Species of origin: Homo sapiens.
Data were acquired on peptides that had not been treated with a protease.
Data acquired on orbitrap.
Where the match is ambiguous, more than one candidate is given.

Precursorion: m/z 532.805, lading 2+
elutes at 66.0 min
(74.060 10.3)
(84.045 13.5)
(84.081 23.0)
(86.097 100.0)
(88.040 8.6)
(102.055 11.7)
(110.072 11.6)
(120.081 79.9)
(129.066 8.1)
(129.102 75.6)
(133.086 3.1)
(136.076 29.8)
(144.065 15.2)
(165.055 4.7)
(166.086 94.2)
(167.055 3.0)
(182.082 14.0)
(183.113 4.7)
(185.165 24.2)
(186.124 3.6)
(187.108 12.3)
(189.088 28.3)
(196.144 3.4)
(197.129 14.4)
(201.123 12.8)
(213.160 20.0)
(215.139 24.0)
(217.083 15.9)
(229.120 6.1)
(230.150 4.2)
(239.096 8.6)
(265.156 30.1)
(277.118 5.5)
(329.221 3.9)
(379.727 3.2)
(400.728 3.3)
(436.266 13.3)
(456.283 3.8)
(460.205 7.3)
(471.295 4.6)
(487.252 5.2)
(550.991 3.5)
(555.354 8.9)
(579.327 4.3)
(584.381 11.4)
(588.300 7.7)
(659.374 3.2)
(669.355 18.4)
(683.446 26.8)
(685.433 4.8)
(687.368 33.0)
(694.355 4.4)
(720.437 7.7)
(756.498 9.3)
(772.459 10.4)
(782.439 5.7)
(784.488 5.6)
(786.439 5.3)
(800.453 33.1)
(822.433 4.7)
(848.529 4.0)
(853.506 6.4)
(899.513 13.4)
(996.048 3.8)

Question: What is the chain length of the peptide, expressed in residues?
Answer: The peptide is 9 residues long.

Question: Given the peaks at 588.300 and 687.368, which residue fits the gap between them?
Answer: Taking the difference yields 99.068, in agreement with valine (V), residue mass 99.068.

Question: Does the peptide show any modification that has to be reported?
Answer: None to report.

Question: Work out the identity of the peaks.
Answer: 166.086: y1, 265.156: y2, 720.437: y6, 848.529: y7, 217.083: b2, 460.205: b4, 588.300: b5, 687.368: b6, 800.453: b7, 400.728: b7++, 899.513: b8, 669.355: b6-H2O, 782.439: b7-H2O, 88.040: a1, 189.088: a2, 659.374: a6, 772.459: a7, 185.165: VL-CO internal, 213.160: VL internal, 230.150: TK internal, 456.283: DKVL internal, 471.295: KDKV internal, 74.060: imm. T, 84.081: imm. K-NH3, 86.097: imm. L/I, 120.081: imm. F

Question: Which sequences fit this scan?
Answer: DTKDKVLVF
Probability: 99%